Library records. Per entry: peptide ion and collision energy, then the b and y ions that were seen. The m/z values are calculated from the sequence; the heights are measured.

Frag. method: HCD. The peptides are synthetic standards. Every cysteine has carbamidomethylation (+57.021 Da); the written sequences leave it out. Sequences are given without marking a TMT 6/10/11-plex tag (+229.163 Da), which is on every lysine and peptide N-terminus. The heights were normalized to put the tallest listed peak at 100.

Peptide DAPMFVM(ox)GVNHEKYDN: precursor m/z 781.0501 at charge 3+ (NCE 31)
345.197 36 b1
416.234 36 b2
517.759 45 y6++
574.780 36 y7++
624.315 18 y8++
644.328 100 b4
652.825 27 y9++
722.849 18 b11++
726.343 18 y10++
768.409 55 y4
787.371 18 b12++
791.396 100 b5
890.464 55 b6
897.452 55 y5
1034.510 27 y6
1037.500 9 b7
1094.521 18 b8
1148.553 27 y7

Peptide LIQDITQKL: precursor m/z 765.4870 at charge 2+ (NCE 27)
343.254 55 b1
456.338 53 b2
489.360 18 y2
584.397 20 b3
617.418 11 y3
699.424 100 b4
699.940 86 b8++
718.466 29 y4
812.508 19 b5
831.550 57 y5
913.556 9 b6
946.577 15 y6
1041.614 4 b7
1074.636 24 y7
1187.720 26 y8

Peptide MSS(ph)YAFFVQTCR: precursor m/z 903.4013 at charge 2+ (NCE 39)
175.119 76 y1
335.150 20 y2
361.211 100 b1
436.197 19 y3
448.243 37 b2
564.256 26 y4
663.324 20 y5
810.393 19 y6
849.342 9 b5
957.461 30 y7
1028.498 22 y8
1191.562 25 y9

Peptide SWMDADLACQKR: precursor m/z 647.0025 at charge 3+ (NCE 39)
175.119 24 y1
266.692 2 y2++
317.202 23 b1
330.721 3 y3++
410.737 3 y4++
446.255 5 y5++
502.797 100 y6++
532.377 2 y2
560.311 3 y7++
595.829 39 y8++
634.322 11 b3
653.343 5 y9++
660.435 2 y3
718.863 8 y10++
749.349 33 b4
811.903 9 y11++
882.944 8 b11++
935.413 42 b6
1004.587 3 y6
1048.497 4 b7
1119.534 4 b8
1190.651 2 y8
1305.678 2 y9
1436.719 1 y10

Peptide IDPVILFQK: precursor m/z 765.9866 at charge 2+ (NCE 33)
343.254 16 b1
376.276 13 y1
458.281 100 b2
504.334 9 y2
555.334 2 b3
651.403 12 y3
654.402 6 b4
764.487 14 y4
767.486 10 b5
877.571 6 y5
880.570 6 b6
1027.639 3 b7
1073.692 42 y7
1155.698 2 b8
1188.719 10 y8

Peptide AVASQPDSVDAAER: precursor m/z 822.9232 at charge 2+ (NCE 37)
175.119 49 y1
301.207 61 b1
304.162 3 y2
375.199 5 y3
400.276 49 b2
446.236 100 y4
471.313 37 b3
558.345 28 b4
561.263 8 y5
660.331 3 y6
686.403 60 b5
747.363 63 y7
862.390 4 y8
898.483 21 b7
959.443 39 y9
985.515 7 b8
1084.584 3 b9
1087.501 4 y10
1174.533 17 y11
1199.611 14 b10
1245.571 23 y12
1270.648 3 b11
1341.685 2 b12
1344.639 14 y13
1470.727 5 b13

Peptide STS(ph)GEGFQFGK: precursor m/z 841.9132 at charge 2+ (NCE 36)
317.202 71 b1
376.276 100 y1
418.250 31 b2
433.297 89 y2
580.366 78 y3
708.424 40 y4
855.493 20 y5
912.514 49 y6
1041.557 6 y7
1098.578 31 y8
1103.461 4 b8

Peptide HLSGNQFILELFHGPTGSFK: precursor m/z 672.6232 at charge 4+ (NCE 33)
312.687 4 b4++
367.229 13 b1
369.708 27 b5++
376.276 29 y1
433.738 100 b6++
480.313 10 b2
507.272 45 b7++
521.291 4 y12+++
523.344 6 y2
530.293 34 y8++
563.814 5 b8++
567.345 7 b3
603.827 11 y9++
624.367 8 b4
660.369 17 y10++
667.398 9 y4
724.890 27 y11++
738.410 17 b5
781.432 66 y12++
837.974 38 y13++
865.498 24 y6
866.468 25 b6
911.509 18 y14++
911.994 20 b14++
922.520 44 y7
1013.537 7 b7
1059.578 6 y8

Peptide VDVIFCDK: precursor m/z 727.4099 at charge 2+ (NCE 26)
329.239 30 b1
376.276 100 y1
444.266 69 b2
491.303 9 y2
543.334 33 b3
651.333 20 y3
656.418 42 b4
798.402 41 y4
803.486 10 b5
911.486 32 y5
1010.554 54 y6
1078.544 81 b7
1125.581 34 y7

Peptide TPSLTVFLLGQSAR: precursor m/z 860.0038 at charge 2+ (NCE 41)
175.119 50 y1
246.156 9 y2
331.218 100 b1
333.188 8 y3
515.303 17 b3
518.268 20 y5
628.387 18 b4
631.352 17 y6
646.372 4 y12++
729.434 32 b5
744.436 17 y7
828.503 32 b6
891.505 31 y8
975.571 29 b7
990.573 18 y9
1088.655 12 b8
1091.621 25 y10
1201.739 2 b9
1204.705 10 y11
1258.761 2 b10
1291.737 14 y12
1388.790 87 y13

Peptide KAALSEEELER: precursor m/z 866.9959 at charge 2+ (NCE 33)
175.119 100 y1
417.246 39 y3
546.288 40 y4
587.428 54 b1
594.355 18 b7++
658.465 19 b2
658.877 64 b8++
675.331 38 y5
715.419 21 b9++
729.502 16 b3
779.940 35 b10++
842.586 20 b4
1004.490 13 y8
1058.661 14 b6
1075.527 19 y9
1146.564 39 y10
1187.704 31 b7
1316.746 20 b8
1558.873 24 b10

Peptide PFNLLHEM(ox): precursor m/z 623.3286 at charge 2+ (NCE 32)
166.053 6 y1
295.096 5 y2
432.155 20 y3
474.291 3 b2
476.284 36 b6++
540.806 31 b7++
545.239 3 y4
588.334 19 b3
701.418 48 b4
814.502 100 b5
951.561 13 b6

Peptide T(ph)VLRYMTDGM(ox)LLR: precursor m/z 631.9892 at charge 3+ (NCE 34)
175.119 17 y1
288.203 2 y2
390.223 17 b4++
401.287 2 y3
411.184 6 b1
471.754 3 b5++
510.253 3 b2
537.274 3 b6++
587.798 3 b7++
605.344 100 y5
623.337 4 b3
636.315 5 y10++
645.312 12 b8++
673.823 5 b9++
692.857 3 y11++
720.371 3 y6
742.392 4 y12++
747.340 5 b10++
779.438 12 b4
803.882 3 b11++
821.419 7 y7
952.459 2 y8
1115.522 3 y9